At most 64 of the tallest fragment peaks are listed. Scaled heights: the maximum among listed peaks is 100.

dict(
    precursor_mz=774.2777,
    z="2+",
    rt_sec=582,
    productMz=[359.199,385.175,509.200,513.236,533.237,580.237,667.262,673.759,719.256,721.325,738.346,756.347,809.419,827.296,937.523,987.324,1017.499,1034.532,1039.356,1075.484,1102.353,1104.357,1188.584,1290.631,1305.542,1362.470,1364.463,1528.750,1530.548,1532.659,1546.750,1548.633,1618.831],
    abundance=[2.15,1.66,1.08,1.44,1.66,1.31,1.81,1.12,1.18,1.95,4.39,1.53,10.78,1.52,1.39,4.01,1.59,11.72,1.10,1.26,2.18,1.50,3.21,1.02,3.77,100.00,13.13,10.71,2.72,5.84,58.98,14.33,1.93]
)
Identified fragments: 509.20 y4 | 580.24 y5 +A | 667.26 y6 +S | 827.30 y7 +C[Carbamidomethyl] | 987.32 y8 +C[Carbamidomethyl] | 1102.35 y9 +D | 1362.47 y11 +PY | 1039.36 b9
Best candidate: GQPYDC[Carbamidomethyl]C[Carbamidomethyl]SAC[Carbamidomethyl]SDK
Estimated confidence: high, 99%
Not ruled out: none
Mods: carbamidomethylation on C6, carbamidomethylation on C7 and carbamidomethylation on C10
Precursor error: -5.0 ppm
Intensity explained: 41%
Cleavages seen: 7 of 12
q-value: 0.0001
Organism: Periconia digitata
Precursor neutral mass: 1546.541 Da
Residues the ladder does not order: G1-Q2, P3-Y4, C10-K13
Likely interfering peptide: QQQQPQPPQQPSR [z=2] - 359.20 y3 | 513.24 b4 | 738.35 b6 | 809.42 y7 | 1034.53 y9

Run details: Taxon: Periconia digitata. Experimental condition: strain: Y3 (CNCM I-4278); material: mycelium. Digestion was done with trypsin. Measured on timsTOF Pro.